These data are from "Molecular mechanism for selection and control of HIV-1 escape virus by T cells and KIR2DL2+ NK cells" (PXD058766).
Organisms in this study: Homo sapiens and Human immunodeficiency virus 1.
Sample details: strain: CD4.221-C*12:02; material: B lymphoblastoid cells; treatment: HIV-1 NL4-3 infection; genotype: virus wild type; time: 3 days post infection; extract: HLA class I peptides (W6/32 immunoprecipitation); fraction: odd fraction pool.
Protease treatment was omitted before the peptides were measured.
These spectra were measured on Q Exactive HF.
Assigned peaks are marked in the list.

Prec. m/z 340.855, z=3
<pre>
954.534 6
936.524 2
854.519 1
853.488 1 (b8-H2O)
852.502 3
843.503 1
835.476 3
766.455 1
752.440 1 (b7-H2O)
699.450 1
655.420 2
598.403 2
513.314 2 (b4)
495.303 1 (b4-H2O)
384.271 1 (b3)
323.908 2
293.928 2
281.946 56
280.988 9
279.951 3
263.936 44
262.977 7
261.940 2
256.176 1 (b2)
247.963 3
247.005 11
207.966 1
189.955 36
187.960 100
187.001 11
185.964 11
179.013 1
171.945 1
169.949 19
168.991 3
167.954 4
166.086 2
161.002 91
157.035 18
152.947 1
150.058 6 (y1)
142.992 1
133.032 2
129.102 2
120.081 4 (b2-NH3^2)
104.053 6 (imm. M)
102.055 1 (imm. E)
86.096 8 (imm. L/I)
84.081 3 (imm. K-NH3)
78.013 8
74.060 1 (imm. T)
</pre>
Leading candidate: RVKEIGSTM (probable)
Modifications: none; Calculated mass: 1019.5434 Da; Share of listed intensity explained: 7%; Bond coverage: 4 of 8; Protein match: Histone deacetylase complex subunit SAP18 (SAP18, O00422); Location: 102-110; Organism: Homo sapiens; Observed mass: 1019.543 Da